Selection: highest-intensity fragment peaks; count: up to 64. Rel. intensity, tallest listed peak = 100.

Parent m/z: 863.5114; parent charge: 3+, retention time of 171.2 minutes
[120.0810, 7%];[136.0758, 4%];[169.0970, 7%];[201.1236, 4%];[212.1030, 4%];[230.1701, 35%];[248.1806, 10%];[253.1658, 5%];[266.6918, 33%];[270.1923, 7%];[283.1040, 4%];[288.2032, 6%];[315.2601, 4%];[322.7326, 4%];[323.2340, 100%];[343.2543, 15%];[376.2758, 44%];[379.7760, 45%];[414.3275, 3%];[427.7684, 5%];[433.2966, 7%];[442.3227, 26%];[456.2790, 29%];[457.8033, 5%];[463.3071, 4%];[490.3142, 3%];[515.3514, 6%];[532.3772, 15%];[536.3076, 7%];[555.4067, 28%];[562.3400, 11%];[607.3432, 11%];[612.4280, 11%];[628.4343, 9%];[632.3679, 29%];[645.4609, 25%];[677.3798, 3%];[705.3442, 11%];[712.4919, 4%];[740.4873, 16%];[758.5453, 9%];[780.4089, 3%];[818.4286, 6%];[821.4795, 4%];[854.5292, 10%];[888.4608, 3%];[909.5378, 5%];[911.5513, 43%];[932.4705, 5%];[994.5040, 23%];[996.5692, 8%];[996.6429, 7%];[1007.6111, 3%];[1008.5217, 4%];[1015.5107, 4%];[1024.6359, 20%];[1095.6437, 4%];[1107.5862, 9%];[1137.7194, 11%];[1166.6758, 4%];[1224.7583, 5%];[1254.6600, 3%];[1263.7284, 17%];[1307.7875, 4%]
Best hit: (tmt)-LVIGQNGILSTPAVSC(triox)IIRK(tmt)
Conf.: 0.90
Modifications: a TMT 6/10/11-plex tag on the N-terminus, trioxidation on C16 and a TMT 6/10/11-plex tag on K20; Formula: C108[13C]8H204N28[15N]2O33S; Bonds covered: 19 of 19; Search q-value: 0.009; Precursor neutral mass: 2587.512 Da; Order not fixed by the main ion series: none
Peak assignments:
[120.0810, 7%] = unknown;[136.0758, 4%] = unknown;[169.0970, 7%] = int(PA);[201.1236, 4%] = int(LS);[212.1030, 4%] = unknown;[230.1701, 35%] = intact tag;[248.1806, 10%] = unknown;[253.1658, 5%] = unknown;[266.6918, 33%] = y2(2+);[270.1923, 7%] = int(IR);[283.1040, 4%] = unknown;[288.2032, 6%] = unknown;[315.2601, 4%] = a1;[322.7326, 4%] = unknown;[323.2340, 100%] = y3(2+);[343.2543, 15%] = b1;[376.2758, 44%] = y1;[379.7760, 45%] = y4(2+);[414.3275, 3%] = a2;[427.7684, 5%] = unknown;[433.2966, 7%] = unknown;[442.3227, 26%] = b2;[456.2790, 29%] = unknown;[457.8033, 5%] = unknown;[463.3071, 4%] = unknown;[490.3142, 3%] = unknown;[515.3514, 6%] = y2-NH3;[532.3772, 15%] = y2;[536.3076, 7%] = unknown;[555.4067, 28%] = b3;[562.3400, 11%] = unknown;[607.3432, 11%] = unknown;[612.4280, 11%] = b4;[628.4343, 9%] = y3-NH3;[632.3679, 29%] = y9(2+);[645.4609, 25%] = y3;[677.3798, 3%] = unknown;[705.3442, 11%] = unknown;[712.4919, 4%] = a5;[740.4873, 16%] = b5;[758.5453, 9%] = y4;[780.4089, 3%] = unknown;[818.4286, 6%] = unknown;[821.4795, 4%] = unknown;[854.5292, 10%] = b6;[888.4608, 3%] = unknown;[909.5378, 5%] = y5;[911.5513, 43%] = b7;[932.4705, 5%] = unknown;[994.5040, 23%] = unknown;[996.5692, 8%] = y6;[996.6429, 7%] = a8;[1007.6111, 3%] = b8-NH3;[1008.5217, 4%] = unknown;[1015.5107, 4%] = unknown;[1024.6359, 20%] = b8;[1095.6437, 4%] = y7;[1107.5862, 9%] = unknown;[1137.7194, 11%] = b9;[1166.6758, 4%] = y8;[1224.7583, 5%] = b10;[1254.6600, 3%] = unknown;[1263.7284, 17%] = y9;[1307.7875, 4%] = b11-H2O

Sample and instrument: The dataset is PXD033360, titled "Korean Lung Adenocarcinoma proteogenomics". Sample species: Homo sapiens. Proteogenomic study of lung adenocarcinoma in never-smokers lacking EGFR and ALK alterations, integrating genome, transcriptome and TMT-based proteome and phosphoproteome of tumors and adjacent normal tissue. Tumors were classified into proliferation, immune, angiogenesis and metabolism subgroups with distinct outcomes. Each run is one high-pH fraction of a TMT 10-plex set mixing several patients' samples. The enzyme used for digestion was trypsin. Acquired on Q Exactive with HCD.